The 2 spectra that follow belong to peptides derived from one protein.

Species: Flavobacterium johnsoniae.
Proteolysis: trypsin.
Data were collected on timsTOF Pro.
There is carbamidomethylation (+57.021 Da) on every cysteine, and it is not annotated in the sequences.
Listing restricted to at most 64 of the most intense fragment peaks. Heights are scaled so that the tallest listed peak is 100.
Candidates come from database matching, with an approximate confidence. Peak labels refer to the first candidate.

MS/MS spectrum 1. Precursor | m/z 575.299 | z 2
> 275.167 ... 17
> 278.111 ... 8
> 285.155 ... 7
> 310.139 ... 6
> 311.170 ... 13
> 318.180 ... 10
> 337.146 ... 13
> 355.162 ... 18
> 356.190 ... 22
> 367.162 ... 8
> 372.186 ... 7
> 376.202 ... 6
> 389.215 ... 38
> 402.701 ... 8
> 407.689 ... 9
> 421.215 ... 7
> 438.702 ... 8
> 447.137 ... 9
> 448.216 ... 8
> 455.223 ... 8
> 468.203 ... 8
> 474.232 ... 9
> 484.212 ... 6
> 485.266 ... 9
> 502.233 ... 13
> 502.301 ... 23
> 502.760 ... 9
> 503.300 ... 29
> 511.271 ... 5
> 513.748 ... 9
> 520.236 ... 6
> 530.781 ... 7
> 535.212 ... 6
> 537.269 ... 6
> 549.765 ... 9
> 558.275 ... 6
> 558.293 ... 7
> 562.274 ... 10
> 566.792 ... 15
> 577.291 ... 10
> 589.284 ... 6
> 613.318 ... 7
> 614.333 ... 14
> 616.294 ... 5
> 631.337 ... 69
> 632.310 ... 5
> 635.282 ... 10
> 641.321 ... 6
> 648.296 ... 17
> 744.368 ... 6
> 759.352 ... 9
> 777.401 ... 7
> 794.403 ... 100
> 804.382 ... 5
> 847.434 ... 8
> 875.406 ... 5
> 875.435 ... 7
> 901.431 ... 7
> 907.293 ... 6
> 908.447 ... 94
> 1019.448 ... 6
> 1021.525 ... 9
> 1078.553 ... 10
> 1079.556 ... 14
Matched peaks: 794.403 = y6+, 908.447 = y7+, 631.337 = y5+, 389.215 = y3+, 502.301 = y4+, 356.190 = b4+, 648.296 = b6+, 275.167 = y2+, 566.792 = precursor-NH3++, 1079.556 = y9+ M+1, 502.233 = b5-NH3+, 1078.553 = y9+, 485.266 = y4-NH3+, 502.760 = y8-NH3++, 1021.525 = y8+, 448.216 = internal-GLNY, 278.111 = internal-NY, 847.434 = a8+, 285.155 = internal-GLN, 372.186 = y3-NH3+, 530.781 = y9-H2O++, 613.318 = y5-H2O+, 875.435 = b8+, 744.368 = b7-NH3+, 520.236 = internal-LNYE, 511.271 = y8++
First choice: AGLNYEINQK, probability 0.99

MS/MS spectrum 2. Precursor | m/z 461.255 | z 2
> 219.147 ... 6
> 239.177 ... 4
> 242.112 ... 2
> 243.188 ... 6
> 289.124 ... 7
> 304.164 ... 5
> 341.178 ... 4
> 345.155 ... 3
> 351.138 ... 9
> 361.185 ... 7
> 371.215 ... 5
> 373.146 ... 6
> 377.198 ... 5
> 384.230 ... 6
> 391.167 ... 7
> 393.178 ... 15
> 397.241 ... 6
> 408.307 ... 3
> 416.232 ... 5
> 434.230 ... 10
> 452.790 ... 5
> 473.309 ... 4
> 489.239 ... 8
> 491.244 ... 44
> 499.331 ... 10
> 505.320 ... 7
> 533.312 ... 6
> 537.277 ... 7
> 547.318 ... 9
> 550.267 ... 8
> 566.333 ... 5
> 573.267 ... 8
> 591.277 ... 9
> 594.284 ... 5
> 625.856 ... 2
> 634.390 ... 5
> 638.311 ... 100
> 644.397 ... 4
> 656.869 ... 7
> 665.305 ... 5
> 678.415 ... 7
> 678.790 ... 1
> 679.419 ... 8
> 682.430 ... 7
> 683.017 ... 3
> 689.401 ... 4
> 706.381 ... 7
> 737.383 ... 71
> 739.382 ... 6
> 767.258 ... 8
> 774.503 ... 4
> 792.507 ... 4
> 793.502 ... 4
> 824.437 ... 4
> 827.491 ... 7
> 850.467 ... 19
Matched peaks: 638.311 = y6+, 737.383 = y7+, 491.244 = y5+, 850.467 = y8+, 434.230 = y4+, 361.185 = internal-VFGG, 304.164 = internal-VFG, 377.198 = y3+
First choice: ALVFGGTEK, probability 0.99

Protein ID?
Iron complex outermembrane recepter protein (SAMN05444388_101342, A0A1M5GBK5).

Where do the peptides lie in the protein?
ALVFGGTEK (251-259), AGLNYEINQK (474-483).

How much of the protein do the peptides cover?
Covered: 19 of 716 residues = 3%.